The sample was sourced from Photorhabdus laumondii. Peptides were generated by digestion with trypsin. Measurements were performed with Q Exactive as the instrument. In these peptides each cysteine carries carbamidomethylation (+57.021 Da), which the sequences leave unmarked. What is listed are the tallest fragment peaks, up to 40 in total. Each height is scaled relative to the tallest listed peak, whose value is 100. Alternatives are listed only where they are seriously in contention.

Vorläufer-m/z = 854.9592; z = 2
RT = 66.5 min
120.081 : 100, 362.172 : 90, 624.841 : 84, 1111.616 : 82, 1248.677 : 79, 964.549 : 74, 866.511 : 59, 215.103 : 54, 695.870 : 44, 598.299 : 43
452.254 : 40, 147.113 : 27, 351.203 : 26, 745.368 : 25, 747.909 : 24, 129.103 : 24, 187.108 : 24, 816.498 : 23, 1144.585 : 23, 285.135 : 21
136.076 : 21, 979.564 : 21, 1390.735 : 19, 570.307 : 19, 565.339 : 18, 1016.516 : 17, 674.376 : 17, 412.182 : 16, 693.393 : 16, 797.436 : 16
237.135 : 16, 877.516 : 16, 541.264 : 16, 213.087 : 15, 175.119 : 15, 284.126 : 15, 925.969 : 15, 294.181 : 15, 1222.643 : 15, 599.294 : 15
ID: DVFVHFSAIQITGFK
P(correct): 99%
Mods: none | Calculated monoisotopic mass: 1707.8984 Da | Precursor error: +3.2 ppm | Matched intensity: 76% | Cleavages seen: 12 of 14 | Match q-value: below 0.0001 | Protein's organism: Photorhabdus laumondii | Order not shown by the fragments: D1-V2, A8-I9
Assignments:
120.081 : 100 (immonium F), 362.172 : 90 (b3+), 624.841 : 84 (y11++), 1111.616 : 82 (y10+), 1248.677 : 79 (y11+), 964.549 : 74 (y9+), 866.511 : 59 (none), 215.103 : 54 (b2+), 695.870 : 44 (none), 598.299 : 43 (b5+)
452.254 : 40 (y4+), 147.113 : 27 (y1+), 351.203 : 26 (y3+), 745.368 : 25 (b6+), 747.909 : 24 (y13++), 129.103 : 24 (y1-H2O+), 187.108 : 24 (a2+), 816.498 : 23 (none), 1144.585 : 23 (b10+), 285.135 : 21 (int. HF)
136.076 : 21 (none), 979.564 : 21 (none), 1390.735 : 19 (none), 570.307 : 19 (a5+), 565.339 : 18 (y5+), 1016.516 : 17 (b9+), 674.376 : 17 (y12++), 412.182 : 16 (none), 693.393 : 16 (y6+), 797.436 : 16 (none)
237.135 : 16 (int. VH), 877.516 : 16 (y8+), 541.264 : 16 (none), 213.087 : 15 (none), 175.119 : 15 (none), 284.126 : 15 (none), 925.969 : 15 (none), 294.181 : 15 (y2+), 1222.643 : 15 (none), 599.294 : 15 (b5+ 13C)
Probable co-eluting peptide: LGFPADQYSAVLSLAR (2+), giving 175.12 y1+, 816.50 y8+, 979.56 y9+, 1222.64 y11+, 1390.74 y13+